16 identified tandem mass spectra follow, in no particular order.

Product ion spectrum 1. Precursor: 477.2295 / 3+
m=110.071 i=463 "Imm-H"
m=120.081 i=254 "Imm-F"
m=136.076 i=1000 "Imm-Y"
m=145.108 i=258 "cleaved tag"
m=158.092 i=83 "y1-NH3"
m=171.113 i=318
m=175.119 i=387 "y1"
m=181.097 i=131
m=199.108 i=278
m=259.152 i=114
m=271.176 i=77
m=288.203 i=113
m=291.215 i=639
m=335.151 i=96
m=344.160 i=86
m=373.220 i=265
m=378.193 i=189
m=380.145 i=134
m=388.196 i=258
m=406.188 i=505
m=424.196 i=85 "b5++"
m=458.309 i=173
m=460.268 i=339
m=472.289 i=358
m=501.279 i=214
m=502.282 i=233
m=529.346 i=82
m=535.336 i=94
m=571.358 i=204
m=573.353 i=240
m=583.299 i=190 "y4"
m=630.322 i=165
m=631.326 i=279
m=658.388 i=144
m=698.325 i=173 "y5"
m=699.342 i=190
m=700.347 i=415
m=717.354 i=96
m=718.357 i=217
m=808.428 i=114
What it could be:
* [iTRAQ4plex]-WTYHDFFNR (prob. 0.90)
Mods: an iTRAQ 4-plex tag on the N-terminus
Monoisotopic mass: 1428.6697 Da
Mass error: -2.1 ppm
Cleavages seen: 3 of 8
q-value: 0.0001
Stretches of unproven order: W1-H4, F6-N8

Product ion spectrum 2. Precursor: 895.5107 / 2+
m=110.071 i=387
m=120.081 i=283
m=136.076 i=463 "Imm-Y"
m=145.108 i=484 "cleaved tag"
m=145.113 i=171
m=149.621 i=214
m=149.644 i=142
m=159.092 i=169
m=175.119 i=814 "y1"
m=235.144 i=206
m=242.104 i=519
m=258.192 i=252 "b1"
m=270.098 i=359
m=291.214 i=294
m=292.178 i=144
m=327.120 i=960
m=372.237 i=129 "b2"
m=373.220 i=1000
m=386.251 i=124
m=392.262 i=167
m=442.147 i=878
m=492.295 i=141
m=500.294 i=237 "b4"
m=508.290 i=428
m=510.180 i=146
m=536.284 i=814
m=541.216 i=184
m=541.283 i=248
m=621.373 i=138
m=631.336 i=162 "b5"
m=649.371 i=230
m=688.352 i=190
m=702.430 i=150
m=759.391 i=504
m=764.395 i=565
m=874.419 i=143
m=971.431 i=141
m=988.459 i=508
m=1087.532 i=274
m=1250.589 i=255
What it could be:
* [iTRAQ4plex]-INAGMYILSPAVLQR (prob. 0.90)
Mods: an iTRAQ 4-plex tag on the N-terminus
Monoisotopic mass: 1789.0042 Da
Mass error: +1.5 ppm
Cleavages seen: 5 of 14
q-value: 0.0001
Stretches of unproven order: A3-G4, Y6-Q14

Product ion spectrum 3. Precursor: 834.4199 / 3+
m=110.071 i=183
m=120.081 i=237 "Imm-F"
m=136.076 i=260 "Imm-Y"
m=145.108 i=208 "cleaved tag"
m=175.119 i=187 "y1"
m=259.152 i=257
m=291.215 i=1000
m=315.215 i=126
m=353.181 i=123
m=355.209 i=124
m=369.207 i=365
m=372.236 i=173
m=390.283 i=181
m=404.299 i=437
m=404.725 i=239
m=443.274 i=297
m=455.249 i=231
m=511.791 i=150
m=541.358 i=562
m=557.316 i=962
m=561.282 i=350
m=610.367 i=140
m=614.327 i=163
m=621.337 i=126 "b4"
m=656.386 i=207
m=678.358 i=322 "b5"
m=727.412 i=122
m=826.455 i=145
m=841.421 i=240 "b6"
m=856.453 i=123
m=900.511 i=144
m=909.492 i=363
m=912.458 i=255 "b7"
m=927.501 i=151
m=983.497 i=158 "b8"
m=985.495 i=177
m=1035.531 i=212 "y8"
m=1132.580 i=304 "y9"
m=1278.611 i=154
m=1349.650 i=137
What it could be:
* [iTRAQ4plex]-ALYEGYAAVTDAPPEC[Carbamidomethyl]FLTLR (prob. 0.90)
Mods: an iTRAQ 4-plex tag on the N-terminus and carbamidomethylation on C16
Monoisotopic mass: 2500.2430 Da
Mass error: -2.0 ppm
Cleavages seen: 8 of 20
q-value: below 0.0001
Stretches of unproven order: A1-E4, V9-A12, P14-L20

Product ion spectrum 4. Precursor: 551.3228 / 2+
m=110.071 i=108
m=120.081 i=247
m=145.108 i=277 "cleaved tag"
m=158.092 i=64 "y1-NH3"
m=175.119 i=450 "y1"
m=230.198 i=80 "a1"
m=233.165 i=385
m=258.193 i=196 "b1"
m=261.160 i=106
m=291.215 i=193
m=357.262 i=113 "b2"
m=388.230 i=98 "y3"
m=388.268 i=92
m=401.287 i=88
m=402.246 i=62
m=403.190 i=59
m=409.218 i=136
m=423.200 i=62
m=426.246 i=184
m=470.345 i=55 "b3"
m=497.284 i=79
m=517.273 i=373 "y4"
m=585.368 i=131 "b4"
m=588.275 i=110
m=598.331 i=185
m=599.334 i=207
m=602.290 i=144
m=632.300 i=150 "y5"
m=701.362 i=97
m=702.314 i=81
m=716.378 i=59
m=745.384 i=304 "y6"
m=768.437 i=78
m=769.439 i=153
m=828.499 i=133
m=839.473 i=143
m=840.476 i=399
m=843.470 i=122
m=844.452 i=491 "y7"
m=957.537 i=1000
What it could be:
* [iTRAQ4plex]-LVLDENVR (prob. 0.99)
Mods: an iTRAQ 4-plex tag on the N-terminus
Monoisotopic mass: 1100.6312 Da
Mass error: -0.1 ppm
Cleavages seen: 6 of 7
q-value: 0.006
Stretches of unproven order: N6-V7

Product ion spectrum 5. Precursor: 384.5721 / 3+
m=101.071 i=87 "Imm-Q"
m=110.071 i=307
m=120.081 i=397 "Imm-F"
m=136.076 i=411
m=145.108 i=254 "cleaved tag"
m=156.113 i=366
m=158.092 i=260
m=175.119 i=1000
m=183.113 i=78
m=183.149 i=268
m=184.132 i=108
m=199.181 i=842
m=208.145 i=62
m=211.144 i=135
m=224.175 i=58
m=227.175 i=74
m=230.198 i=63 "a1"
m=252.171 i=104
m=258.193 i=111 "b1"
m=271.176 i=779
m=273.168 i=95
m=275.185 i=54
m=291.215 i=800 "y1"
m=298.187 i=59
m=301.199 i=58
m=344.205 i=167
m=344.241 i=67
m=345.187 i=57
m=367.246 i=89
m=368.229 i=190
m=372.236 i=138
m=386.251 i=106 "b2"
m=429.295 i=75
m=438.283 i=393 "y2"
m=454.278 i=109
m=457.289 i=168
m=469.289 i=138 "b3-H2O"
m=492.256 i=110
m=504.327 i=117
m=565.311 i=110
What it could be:
* [iTRAQ4plex]-LQTQVFK[iTRAQ4plex] (prob. 0.90)
Mods: an iTRAQ 4-plex tag on the N-terminus and an iTRAQ 4-plex tag on K7
Monoisotopic mass: 1150.6954 Da
Mass error: -0.8 ppm
Cleavages seen: 4 of 6
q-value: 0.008
Stretches of unproven order: T3-V5

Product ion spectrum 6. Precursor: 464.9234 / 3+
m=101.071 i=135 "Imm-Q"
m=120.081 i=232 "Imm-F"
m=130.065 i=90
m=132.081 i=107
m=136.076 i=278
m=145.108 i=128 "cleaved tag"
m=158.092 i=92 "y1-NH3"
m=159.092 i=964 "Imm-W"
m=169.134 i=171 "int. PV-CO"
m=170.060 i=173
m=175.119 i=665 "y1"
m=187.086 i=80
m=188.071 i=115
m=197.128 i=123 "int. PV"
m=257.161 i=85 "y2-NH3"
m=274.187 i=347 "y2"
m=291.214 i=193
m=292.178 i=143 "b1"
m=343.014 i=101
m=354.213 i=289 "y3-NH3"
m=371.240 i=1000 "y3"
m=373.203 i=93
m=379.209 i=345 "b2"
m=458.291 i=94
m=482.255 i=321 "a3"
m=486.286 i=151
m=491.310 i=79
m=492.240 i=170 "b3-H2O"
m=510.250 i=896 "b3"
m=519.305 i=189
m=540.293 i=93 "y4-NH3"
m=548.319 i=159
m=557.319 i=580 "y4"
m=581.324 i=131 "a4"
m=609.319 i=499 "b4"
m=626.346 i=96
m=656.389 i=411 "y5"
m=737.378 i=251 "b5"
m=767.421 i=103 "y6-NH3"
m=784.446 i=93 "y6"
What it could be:
* [iTRAQ4plex]-FSMVQVWPVR (prob. 0.99)
Mods: an iTRAQ 4-plex tag on the N-terminus
Monoisotopic mass: 1391.7506 Da
Mass error: -1.6 ppm
Cleavages seen: 9 of 9
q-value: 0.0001
Stretches of unproven order: none

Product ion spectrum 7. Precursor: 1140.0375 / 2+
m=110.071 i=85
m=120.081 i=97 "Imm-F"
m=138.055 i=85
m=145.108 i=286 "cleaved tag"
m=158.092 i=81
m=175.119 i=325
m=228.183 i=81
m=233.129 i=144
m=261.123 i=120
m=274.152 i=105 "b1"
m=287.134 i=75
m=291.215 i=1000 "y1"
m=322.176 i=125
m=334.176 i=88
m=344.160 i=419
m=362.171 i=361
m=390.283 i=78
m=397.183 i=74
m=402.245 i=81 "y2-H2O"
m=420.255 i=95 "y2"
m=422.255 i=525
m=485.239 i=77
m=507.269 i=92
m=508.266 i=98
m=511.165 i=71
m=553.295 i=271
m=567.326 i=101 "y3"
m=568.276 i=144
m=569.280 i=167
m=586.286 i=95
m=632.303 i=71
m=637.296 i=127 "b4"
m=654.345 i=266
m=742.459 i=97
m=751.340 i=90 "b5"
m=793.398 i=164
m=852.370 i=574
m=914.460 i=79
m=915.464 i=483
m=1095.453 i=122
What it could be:
* [iTRAQ4plex]-EFTDNINSAFEQGDFEK[iTRAQ4plex] (prob. 0.90)
Mods: an iTRAQ 4-plex tag on the N-terminus and an iTRAQ 4-plex tag on K17
Monoisotopic mass: 2278.0633 Da
Mass error: -1.3 ppm
Cleavages seen: 6 of 16
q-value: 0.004
Stretches of unproven order: F2-D4, I6-D14

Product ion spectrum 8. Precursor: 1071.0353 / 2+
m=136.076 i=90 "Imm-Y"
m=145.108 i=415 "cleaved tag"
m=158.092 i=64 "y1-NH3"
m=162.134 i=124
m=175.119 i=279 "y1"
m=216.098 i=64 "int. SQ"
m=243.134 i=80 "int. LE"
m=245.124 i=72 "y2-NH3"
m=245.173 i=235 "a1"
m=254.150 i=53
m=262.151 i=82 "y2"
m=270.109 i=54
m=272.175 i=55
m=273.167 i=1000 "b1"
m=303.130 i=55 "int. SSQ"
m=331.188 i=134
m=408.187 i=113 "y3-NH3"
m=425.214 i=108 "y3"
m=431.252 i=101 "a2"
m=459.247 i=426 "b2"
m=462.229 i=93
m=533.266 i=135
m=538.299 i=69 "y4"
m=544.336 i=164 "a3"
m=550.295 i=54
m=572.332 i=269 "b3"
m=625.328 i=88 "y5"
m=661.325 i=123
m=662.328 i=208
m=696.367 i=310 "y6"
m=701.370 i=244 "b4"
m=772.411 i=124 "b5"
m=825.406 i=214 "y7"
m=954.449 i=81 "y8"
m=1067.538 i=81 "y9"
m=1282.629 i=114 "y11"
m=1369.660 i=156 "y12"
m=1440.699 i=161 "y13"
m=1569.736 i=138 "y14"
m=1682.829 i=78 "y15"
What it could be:
* [iTRAQ4plex]-QWLEASSQLEEASIYSR (prob. 0.99)
Mods: an iTRAQ 4-plex tag on the N-terminus
Monoisotopic mass: 2140.0558 Da
Mass error: +0.1 ppm
Cleavages seen: 15 of 16
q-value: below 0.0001
Stretches of unproven order: S7-Q8

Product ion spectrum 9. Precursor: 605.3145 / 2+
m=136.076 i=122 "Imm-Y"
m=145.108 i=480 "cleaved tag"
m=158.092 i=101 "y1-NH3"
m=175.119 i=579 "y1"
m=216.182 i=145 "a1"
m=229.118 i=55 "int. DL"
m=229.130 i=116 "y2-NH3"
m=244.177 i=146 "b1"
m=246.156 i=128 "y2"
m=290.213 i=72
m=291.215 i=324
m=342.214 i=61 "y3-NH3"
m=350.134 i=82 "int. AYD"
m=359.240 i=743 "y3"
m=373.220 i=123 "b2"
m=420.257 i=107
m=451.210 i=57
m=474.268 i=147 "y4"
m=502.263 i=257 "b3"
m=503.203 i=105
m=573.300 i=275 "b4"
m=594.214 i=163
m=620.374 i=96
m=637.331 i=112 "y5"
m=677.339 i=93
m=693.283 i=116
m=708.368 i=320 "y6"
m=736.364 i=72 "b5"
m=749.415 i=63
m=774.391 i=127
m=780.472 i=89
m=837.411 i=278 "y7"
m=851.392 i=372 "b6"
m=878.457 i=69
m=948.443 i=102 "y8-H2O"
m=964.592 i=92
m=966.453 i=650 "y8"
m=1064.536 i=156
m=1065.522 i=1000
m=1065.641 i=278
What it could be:
* [iTRAQ4plex]-VEEAYDLAR (prob. 0.99)
Mods: an iTRAQ 4-plex tag on the N-terminus
Monoisotopic mass: 1208.6159 Da
Mass error: -1.2 ppm
Cleavages seen: 8 of 8
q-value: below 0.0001
Stretches of unproven order: none

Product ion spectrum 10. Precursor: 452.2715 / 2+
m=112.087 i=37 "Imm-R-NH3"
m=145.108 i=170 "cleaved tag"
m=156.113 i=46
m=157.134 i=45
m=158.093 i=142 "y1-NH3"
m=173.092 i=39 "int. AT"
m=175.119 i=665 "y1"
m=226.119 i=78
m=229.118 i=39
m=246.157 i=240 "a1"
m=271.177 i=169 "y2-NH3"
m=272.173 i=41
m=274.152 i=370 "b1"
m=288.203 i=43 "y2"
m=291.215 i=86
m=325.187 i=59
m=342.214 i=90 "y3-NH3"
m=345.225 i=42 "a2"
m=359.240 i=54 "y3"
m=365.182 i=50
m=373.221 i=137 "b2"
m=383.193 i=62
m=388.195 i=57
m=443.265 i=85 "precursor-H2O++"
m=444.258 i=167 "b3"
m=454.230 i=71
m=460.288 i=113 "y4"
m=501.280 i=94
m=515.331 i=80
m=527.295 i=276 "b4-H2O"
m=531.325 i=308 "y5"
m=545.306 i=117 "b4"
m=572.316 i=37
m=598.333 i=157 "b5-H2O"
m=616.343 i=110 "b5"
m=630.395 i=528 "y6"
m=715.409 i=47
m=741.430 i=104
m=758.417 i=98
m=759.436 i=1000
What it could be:
* [iTRAQ4plex]-EVATAIR (prob. 0.99)
Mods: an iTRAQ 4-plex tag on the N-terminus
Monoisotopic mass: 902.5307 Da
Mass error: -2.5 ppm
Cleavages seen: 6 of 6
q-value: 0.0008
Stretches of unproven order: none

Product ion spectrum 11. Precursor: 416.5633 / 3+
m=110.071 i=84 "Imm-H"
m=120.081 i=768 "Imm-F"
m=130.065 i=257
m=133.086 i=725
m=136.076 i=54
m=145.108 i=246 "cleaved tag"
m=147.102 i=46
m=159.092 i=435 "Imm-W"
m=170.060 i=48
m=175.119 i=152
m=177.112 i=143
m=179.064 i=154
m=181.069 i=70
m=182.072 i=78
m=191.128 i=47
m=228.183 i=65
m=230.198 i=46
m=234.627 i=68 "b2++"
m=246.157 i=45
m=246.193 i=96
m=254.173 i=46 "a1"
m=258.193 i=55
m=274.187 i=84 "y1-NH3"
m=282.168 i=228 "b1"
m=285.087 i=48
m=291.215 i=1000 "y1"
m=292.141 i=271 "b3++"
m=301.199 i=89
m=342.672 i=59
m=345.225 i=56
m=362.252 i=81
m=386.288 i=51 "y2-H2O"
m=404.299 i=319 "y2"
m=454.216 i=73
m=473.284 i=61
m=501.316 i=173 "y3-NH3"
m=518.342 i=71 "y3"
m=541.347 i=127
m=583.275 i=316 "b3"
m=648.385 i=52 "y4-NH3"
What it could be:
* [iTRAQ4plex]-HWDFNIK[iTRAQ4plex] (prob. 0.99)
Mods: an iTRAQ 4-plex tag on the N-terminus and an iTRAQ 4-plex tag on K7
Monoisotopic mass: 1246.6702 Da
Mass error: -1.7 ppm
Cleavages seen: 6 of 6
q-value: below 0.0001
Stretches of unproven order: none

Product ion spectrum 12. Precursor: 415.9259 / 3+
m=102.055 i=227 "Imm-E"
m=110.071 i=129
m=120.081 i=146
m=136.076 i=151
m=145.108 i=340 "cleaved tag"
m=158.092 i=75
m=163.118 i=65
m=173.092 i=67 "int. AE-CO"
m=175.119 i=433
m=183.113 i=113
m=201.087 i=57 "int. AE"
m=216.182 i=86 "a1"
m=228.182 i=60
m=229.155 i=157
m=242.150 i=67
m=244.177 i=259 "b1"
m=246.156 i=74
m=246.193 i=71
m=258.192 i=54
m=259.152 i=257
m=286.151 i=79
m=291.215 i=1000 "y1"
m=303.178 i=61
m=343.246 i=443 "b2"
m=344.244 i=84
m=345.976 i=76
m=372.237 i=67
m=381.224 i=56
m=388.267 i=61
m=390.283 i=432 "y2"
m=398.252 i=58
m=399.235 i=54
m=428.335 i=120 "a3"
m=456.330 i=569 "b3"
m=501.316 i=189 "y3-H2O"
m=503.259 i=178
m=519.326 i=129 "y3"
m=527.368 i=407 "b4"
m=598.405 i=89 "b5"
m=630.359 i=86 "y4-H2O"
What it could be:
* [iTRAQ4plex]-VVLAAEEVK[iTRAQ4plex] (prob. 0.99)
Mods: an iTRAQ 4-plex tag on the N-terminus and an iTRAQ 4-plex tag on K9
Monoisotopic mass: 1244.7584 Da
Mass error: -2.0 ppm
Cleavages seen: 8 of 8
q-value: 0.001
Stretches of unproven order: none

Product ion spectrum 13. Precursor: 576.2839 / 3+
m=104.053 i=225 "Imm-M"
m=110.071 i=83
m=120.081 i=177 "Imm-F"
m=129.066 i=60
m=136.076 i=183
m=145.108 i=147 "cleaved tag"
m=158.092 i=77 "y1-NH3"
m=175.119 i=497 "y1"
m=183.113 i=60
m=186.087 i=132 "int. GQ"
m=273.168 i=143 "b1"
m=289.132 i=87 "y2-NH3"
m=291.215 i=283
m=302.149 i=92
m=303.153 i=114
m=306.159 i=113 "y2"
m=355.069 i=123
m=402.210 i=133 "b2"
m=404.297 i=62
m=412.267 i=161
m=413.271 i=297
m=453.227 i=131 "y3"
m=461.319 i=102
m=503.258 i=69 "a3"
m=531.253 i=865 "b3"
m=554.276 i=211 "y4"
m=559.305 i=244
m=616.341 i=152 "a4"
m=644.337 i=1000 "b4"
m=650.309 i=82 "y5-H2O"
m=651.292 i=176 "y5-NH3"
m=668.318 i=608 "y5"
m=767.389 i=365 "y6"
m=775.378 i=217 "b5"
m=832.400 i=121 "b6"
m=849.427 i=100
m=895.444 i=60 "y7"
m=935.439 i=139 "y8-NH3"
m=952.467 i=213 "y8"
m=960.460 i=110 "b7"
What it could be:
* [iTRAQ4plex]-QEELMGQVNTFMR (prob. 0.99)
Mods: an iTRAQ 4-plex tag on the N-terminus
Monoisotopic mass: 1725.8300 Da
Mass error: -0.1 ppm
Cleavages seen: 12 of 12
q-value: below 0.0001
Stretches of unproven order: none

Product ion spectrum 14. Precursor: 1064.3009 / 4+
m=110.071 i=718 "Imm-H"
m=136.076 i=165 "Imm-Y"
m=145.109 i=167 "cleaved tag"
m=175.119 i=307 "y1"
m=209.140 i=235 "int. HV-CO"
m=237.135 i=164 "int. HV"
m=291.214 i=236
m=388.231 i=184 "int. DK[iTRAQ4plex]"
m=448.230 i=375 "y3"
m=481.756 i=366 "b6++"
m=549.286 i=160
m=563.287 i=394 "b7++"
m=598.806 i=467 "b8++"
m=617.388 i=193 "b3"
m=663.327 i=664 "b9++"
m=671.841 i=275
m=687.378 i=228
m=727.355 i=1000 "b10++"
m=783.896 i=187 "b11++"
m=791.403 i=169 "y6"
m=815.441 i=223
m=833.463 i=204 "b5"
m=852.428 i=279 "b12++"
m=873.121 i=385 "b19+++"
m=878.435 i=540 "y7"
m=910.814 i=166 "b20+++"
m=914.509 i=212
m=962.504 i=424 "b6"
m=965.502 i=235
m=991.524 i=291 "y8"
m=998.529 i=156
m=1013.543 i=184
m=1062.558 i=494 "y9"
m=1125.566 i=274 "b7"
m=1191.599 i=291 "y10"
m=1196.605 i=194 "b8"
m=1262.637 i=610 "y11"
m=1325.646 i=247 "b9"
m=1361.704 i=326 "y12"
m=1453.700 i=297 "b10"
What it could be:
* [iTRAQ4plex]-AEK[iTRAQ4plex]SEEYAEQLHVQLADK[iTRAQ4plex]DLYVAEALSTLESWR (prob. 0.99)
Mods: an iTRAQ 4-plex tag on the N-terminus, an iTRAQ 4-plex tag on K3 and an iTRAQ 4-plex tag on K18
Monoisotopic mass: 4253.1858 Da
Mass error: -2.6 ppm
Cleavages seen: 20 of 32
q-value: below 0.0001
Stretches of unproven order: A1-K3, S4-E5, V13-D19, T28-E30, S31-W32

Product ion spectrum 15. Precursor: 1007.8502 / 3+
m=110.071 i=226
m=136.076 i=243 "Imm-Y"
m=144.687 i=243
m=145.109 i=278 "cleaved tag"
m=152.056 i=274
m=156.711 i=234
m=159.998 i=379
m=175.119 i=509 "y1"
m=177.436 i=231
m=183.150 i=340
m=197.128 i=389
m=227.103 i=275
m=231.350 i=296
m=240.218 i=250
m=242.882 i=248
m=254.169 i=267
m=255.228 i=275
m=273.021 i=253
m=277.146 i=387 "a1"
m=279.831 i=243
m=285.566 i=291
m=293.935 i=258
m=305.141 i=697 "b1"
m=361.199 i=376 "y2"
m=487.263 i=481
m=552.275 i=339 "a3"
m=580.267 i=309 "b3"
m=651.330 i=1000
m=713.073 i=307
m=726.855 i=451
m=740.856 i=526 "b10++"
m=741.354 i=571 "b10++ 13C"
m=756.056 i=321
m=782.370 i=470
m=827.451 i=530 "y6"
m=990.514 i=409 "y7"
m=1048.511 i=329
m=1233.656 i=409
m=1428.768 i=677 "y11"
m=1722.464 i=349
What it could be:
* [iTRAQ4plex]-C[Carbamidomethyl]QFGPTDK[iTRAQ4plex]EEIPVLEYPLQQWR (prob. 0.90)
Mods: an iTRAQ 4-plex tag on the N-terminus, carbamidomethylation on C1 and an iTRAQ 4-plex tag on K8
Monoisotopic mass: 3020.5310 Da
Mass error: -0.7 ppm
Cleavages seen: 8 of 21
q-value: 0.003
Stretches of unproven order: Q2-F3, G4-E10, P12-E15, P17-Q20

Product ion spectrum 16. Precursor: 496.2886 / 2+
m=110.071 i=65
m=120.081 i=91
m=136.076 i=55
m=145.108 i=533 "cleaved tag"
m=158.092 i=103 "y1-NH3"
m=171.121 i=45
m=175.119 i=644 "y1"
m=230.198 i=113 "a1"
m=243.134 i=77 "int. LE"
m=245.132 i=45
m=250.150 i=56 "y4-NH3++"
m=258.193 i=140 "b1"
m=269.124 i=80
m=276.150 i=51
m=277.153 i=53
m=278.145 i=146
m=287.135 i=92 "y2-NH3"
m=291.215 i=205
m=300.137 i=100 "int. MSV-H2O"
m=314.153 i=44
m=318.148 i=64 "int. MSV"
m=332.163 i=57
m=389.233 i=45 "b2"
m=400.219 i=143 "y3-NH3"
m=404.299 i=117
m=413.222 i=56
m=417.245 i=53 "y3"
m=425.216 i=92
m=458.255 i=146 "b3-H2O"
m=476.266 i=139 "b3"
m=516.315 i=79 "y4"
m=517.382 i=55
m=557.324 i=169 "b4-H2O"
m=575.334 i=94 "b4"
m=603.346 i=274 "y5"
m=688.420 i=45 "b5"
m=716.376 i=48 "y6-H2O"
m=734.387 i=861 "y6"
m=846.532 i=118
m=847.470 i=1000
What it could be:
* [iTRAQ4plex]-IMSVLER (prob. 0.99)
Mods: an iTRAQ 4-plex tag on the N-terminus
Monoisotopic mass: 990.5654 Da
Mass error: -2.8 ppm
Cleavages seen: 6 of 6
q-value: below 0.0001
Stretches of unproven order: none

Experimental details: The sample derives from Mus musculus. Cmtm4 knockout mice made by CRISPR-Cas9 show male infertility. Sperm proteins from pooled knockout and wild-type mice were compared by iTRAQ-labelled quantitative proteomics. Enzymatic digestion was performed using trypsin. Spectra from Q Exactive.